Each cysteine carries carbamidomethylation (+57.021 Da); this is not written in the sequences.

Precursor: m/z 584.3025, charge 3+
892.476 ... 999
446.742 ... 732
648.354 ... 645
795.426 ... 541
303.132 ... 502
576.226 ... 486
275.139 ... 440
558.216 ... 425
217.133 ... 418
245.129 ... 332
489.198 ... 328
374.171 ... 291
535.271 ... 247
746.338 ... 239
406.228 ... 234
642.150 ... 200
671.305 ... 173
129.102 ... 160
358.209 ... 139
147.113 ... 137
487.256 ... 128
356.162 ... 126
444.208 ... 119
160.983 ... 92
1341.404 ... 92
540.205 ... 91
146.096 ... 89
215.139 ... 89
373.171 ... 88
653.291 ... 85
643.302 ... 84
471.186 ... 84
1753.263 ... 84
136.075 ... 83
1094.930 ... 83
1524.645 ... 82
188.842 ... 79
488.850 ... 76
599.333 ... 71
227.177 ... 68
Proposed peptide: (+26.02)-EFADSLGIPFLETSAK, 90%
PTMs: an acetaldehyde adduct on the N-terminus
Precursor mass error: +1.8 ppm
Backbone bonds with an ion: 11 of 15
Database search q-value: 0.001
Observed mass: 1749.886 Da
Identified fragments:
147.11: y1 +K
406.23: y4 +TSA
535.27: y5 +E
648.35: y6 +L
795.43: y7 +F
892.48: y8 +P
446.74: y8^2
303.13: b2 +(+26.02)-EF
374.17: b3 +A
489.20: b4 +D
576.23: b5 +S
746.34: b7 +LG
129.10: y1-18
356.16: b3-18
471.19: b4-18
558.22: b5-18
671.31: b6-18
275.14: a2
217.13: int(PF-28)
245.13: int(PF)
358.21: int(IPF)
373.17: int(DSLG)
487.26: int(PFLE)

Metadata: In terms of species, the sample is from Canis lupus lupus. The sample: material: periodontal ligament stem cells. Protein digestion was performed with trypsin. Instrument for these spectra: Q Exactive.